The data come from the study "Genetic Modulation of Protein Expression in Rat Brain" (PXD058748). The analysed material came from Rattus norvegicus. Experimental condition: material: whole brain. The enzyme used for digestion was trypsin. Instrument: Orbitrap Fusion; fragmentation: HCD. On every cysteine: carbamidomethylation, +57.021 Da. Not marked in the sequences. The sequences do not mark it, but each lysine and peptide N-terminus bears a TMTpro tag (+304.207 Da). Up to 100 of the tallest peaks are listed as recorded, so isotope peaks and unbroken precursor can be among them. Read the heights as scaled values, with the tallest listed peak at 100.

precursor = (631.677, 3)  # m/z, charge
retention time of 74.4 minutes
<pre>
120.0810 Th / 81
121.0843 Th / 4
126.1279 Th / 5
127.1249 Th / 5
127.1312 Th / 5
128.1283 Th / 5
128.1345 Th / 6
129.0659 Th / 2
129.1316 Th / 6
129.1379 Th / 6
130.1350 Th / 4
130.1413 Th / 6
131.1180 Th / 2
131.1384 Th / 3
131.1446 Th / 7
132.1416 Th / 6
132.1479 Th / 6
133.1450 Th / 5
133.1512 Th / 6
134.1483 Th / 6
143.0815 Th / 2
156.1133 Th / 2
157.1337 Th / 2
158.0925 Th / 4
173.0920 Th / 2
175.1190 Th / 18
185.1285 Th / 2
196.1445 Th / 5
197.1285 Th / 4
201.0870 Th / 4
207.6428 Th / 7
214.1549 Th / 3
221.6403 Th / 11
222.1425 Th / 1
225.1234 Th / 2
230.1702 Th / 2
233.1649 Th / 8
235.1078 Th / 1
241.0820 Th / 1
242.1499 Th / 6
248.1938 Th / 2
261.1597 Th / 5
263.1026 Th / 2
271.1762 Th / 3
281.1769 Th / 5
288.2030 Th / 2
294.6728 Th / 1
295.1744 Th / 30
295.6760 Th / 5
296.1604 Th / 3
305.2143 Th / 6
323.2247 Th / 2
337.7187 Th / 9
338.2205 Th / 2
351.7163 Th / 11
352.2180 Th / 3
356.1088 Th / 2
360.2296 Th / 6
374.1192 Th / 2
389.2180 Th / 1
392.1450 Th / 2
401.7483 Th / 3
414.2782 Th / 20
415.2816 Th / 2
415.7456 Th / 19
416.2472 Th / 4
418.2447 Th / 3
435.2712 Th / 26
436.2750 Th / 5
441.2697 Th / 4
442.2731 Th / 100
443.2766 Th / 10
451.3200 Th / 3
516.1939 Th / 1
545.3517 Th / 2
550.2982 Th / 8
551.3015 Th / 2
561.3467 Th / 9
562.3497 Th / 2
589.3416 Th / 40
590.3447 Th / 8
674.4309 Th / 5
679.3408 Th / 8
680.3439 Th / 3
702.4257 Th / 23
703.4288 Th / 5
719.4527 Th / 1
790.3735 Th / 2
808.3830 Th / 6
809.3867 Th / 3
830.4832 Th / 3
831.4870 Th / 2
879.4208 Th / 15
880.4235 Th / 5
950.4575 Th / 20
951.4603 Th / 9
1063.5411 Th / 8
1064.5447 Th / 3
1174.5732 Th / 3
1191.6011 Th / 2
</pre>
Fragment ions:
y1 175.12
y2 288.20
y3 435.27
y4 550.30
y5 679.34
y6 808.38
y7 879.42
y8 950.46
y9 1063.54
y10 1191.60
b1 442.27
b1++ 221.64
b2 589.34
b2++ 295.17
b3 702.43
b3++ 351.72
b4 830.48
b4++ 415.75
y1-NH3 158.09
y2-NH3 271.18
y3-NH3 418.24
y6-H2O 790.37
y10-NH3 1174.57
a1 414.28
a2 561.35
a3 674.43
int(AA) 143.08
int(IA-CO) 157.13
int(AE-CO) 173.09
int(IA) 185.13
int(AE) 201.09
int(LQ-CO) 214.15
int(FL-CO) 233.16
int(DF-CO) 235.11
int(LQ) 242.15
int(FL) 261.16
int(DF) 263.10
int(EED-H2O) 356.11
int(EED) 374.12
int(FLQ) 389.22
int(EDF) 392.15
immonium F 120.08
whole tag 305.21
tag reporter 126.13
tag reporter 127.12
tag reporter 127.13
tag reporter 128.13
tag reporter 128.13
tag reporter 129.13
tag reporter 129.14
tag reporter 130.14
tag reporter 130.14
tag reporter 131.14
tag reporter 131.14
tag reporter 132.14
tag reporter 132.15
tag reporter 133.15
tag reporter 133.15
tag reporter 134.15
immonium F isotope 121.08
b1++ isotope 222.14
b2++ isotope 295.68
b3++ isotope 352.22
a1 isotope 415.28
b4++ isotope 416.25
y3 isotope 436.28
b1 isotope 443.28
y4 isotope 551.30
a2 isotope 562.35
b2 isotope 590.34
y5 isotope 680.34
b3 isotope 703.43
y6 isotope 809.39
b4 isotope 831.49
y7 isotope 880.42
y8 isotope 951.46
y9 isotope 1064.54
Ranked matches: {"HFLQIAAEEDFLR": 0.99}
Elemental formula: C81[13C]7H134N20[15N]2O24; Calculated mass: 1892.0117 Da; Intensity explained: 91%; Protein's organism: Rattus norvegicus; Observed mass: 1892.009 Da; Order taken from the database: none